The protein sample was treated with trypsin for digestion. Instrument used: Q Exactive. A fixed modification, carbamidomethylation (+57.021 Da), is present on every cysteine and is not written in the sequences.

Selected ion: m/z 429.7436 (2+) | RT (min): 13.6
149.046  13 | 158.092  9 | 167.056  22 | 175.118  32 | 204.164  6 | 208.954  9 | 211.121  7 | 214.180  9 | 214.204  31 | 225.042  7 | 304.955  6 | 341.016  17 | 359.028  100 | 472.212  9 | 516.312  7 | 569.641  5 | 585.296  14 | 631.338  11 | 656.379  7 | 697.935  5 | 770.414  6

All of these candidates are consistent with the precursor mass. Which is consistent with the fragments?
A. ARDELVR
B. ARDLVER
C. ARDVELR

Answer: A
Tally of matched b and y ions: 5 for A, 3 for B and 3 for C.

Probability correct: 99%
Fragment assignments: 158.092 y1-NH3 | 175.118 y1 | 211.121 b2-NH3 | 472.212 b4 | 516.312 y4 | 585.296 b5 | 631.338 y5 | 770.414 y6-NH3